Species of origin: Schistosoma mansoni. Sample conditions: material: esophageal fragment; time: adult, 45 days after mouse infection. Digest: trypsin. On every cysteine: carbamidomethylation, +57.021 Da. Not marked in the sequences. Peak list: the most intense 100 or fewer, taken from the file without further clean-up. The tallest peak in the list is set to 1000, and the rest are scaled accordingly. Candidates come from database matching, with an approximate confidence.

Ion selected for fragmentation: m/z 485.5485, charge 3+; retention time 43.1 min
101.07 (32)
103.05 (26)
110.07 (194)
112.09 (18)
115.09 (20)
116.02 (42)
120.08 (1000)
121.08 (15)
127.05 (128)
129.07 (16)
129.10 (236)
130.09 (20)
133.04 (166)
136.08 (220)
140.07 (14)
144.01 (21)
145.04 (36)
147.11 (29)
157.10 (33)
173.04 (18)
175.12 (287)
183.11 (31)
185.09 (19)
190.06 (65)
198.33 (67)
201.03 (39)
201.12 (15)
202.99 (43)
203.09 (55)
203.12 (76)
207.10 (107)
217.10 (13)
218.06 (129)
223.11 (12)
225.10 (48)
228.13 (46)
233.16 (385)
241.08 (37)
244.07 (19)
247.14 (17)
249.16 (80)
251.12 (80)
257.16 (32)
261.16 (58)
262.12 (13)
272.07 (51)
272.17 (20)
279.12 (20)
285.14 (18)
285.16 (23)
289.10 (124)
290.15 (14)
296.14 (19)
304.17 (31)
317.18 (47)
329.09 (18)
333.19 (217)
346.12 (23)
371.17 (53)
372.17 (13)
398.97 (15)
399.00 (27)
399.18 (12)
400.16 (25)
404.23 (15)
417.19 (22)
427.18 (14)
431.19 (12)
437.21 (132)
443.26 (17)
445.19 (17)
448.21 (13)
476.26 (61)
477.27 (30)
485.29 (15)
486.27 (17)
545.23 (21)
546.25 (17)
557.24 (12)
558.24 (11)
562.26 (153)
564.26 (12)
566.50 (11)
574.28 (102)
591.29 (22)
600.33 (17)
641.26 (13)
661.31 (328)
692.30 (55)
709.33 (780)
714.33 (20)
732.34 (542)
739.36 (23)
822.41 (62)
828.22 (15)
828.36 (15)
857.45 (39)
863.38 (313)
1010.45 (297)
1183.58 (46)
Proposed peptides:
- CGAGVFMASHFDR: very high, 99%
Mods: only the fixed ones; Molecular formula: C62H91N19O18S2; Bond coverage: 10 of 12; Precursor neutral mass: 1453.624 Da
Matched peaks: 101.07 [GA-CO internal] | 110.07 [immonium H] | 112.09 [immonium R-NH3] | 120.08 [immonium F] | 121.08 [immonium F iso1] | 129.07 [GA internal] | 129.10 [GV-CO internal] | 133.04 [a1] | 157.10 [GV internal] | 175.12 [y1] | 190.06 [a2] | 203.09 [MA internal] | 218.06 [b2] | 225.10 [SH internal] | 228.13 [AGV internal] | 247.14 [VF internal] | 251.12 [FM-CO internal] | 279.12 [FM internal] | 285.14 [HF internal] | 285.16 [GAGV internal] | 289.10 [b3] | 290.15 [y2] | 296.14 [ASH internal] | 304.17 [GVF internal] | 346.12 [b4] | 372.17 [SHF internal] | 400.16 [HFD internal] | 417.19 [a5] | 427.18 [b5-H2O] | 437.21 [y3] | 445.19 [b5] | 557.24 [y4-NH3] | 661.31 [y5] | 714.33 [y6-H2O] | 732.34 [y6] | 863.38 [y7] | 1010.45 [y8]